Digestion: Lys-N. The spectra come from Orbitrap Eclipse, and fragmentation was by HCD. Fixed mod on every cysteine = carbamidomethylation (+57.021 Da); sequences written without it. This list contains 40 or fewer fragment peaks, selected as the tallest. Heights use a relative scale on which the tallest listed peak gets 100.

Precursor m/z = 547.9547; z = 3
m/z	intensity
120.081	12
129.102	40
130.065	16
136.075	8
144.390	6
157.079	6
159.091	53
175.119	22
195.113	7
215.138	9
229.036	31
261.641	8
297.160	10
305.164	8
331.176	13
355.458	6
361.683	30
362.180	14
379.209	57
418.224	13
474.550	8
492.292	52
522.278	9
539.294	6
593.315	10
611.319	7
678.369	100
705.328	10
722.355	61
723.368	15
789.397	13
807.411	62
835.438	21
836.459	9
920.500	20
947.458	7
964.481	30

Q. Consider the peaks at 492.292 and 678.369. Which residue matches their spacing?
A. The step is 186.077; tryptophan (W) has residue mass 186.079 and matches it.

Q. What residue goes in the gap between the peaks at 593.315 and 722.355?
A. Subtraction gives 129.040, which matches the residue mass of glutamate (E) (129.043).

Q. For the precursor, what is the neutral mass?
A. 1640.842 Da; that is (m/z − 1.00728) times 3.

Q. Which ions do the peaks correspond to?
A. 175.119 is y1 +R | 379.209 is y3 +GF | 492.292 is y4 +L | 678.369 is y5 +W | 807.411 is y6 +E | 920.500 is y7 +I | 522.278 is b5 | 261.641 is b5(2+) | 593.315 is b6 +A | 297.160 is b6(2+) | 722.355 is b7 +E | 361.683 is b7(2+) | 835.438 is b8 +I | 418.224 is b8(2+) | 964.481 is b9 +E | 305.164 is y2-17 | 362.180 is y3-17 | 331.176 is y5-17(2+) | 789.397 is y6-18 | 705.328 is b7-17 | 947.458 is b9-17 | 120.081 is Imm-F | 159.091 is Imm-W

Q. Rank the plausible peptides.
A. {"KGHQAAEIEWLGFR": "99%"}

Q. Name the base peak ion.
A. Identity of m/z 678.369: y5 - the last 5 residues (WLGFR), charge 1+.

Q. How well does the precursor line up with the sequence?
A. The computed m/z is 547.9547; the error is therefore 0.0 ppm.

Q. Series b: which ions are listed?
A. b5, b6, b7, b8 and b9.

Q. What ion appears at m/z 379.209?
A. m/z 379.209 is assigned as y3, that is, the last 3 residues (GFR), charge 1+.